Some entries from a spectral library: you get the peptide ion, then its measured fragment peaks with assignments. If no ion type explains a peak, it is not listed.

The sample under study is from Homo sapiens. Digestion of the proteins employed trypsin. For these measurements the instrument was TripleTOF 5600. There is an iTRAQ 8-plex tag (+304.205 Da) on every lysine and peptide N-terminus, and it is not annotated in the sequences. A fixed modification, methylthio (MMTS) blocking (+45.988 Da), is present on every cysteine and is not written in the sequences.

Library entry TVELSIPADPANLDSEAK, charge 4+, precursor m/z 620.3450
141.102;214 int PA-CO / 169.097;238 int PA / 228.133;81 int NL / 305.212;131 tag ion /
381.178;88 int PADP / 406.260;308 b1 / 451.318;812 y1 / 452.211;145 int PADPA /
487.313;156 b2-H2O / 505.331;362 b2 / 522.348;402 y2 / 566.253;145 int PADPAN /
606.376;77 a3 / 634.369;1000 b3 / 738.424;231 y4 / 747.451;190 b4 /
816.473;863 b5-H2O / 834.485;228 b5 / 853.445;131 y5 / 929.554;143 b6-H2O /
1531.779;78 y12
Conf.: 99%

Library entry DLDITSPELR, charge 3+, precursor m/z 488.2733
175.119;334 y1 / 257.652;152 y4++ / 288.205;321 y2 / 305.211;455 tag ion /
420.236;1000 b1 / 533.326;268 b2 / 601.325;342 y5 / 648.350;797 b3 /
702.377;515 y6
Conf.: 99%

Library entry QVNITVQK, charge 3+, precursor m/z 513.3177
101.071;50 immonium Q / 173.129;114 int TV-CO / 183.110;58 int TV-H2O / 201.123;63 int TV /
214.120;104 int VN / 228.135;106 int NI / 305.212;150 tag ion / 329.179;50 int NIT /
405.275;100 a1 / 433.269;1000 b1 / 451.317;536 y1 / 504.344;70 a2 /
532.336;363 b2 / 561.362;141 y2-H2O / 562.354;328 y2-NH3 / 579.377;245 y2 /
646.380;834 b3 / 678.440;148 y3 / 759.466;129 b4 / 779.495;105 y4 /
842.497;157 b5-H2O / 860.511;78 b5
Conf.: 90%

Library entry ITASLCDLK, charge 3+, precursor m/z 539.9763
173.130;94 int SL-CO / 201.122;149 int SL / 229.119;51 int DL / 265.030;73 int CD /
390.299;88 a1 / 418.297;746 b1 / 451.319;1000 y1 / 501.330;88 b2-H2O /
519.343;139 b2 / 564.404;224 y2 / 572.374;51 b3-H2O / 590.380;176 b3 /
659.400;559 b4-H2O / 677.417;222 b4 / 679.432;149 y3 / 772.482;62 b5-H2O /
790.484;29 b5 / 810.408;15 y4-H2O / 828.420;141 y4 / 1054.529;176 b7
Conf.: 99%

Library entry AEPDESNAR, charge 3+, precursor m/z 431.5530
175.116;613 y1 / 305.213;318 tag ion / 376.254;1000 b1 / 447.238;639 y4 /
477.294;182 a2 / 505.289;729 b2 / 558.262;323 y5-H2O / 576.276;909 y5 /
691.306;773 y6 / 788.347;227 y7 / 899.374;185 y8-H2O
Conf.: 99%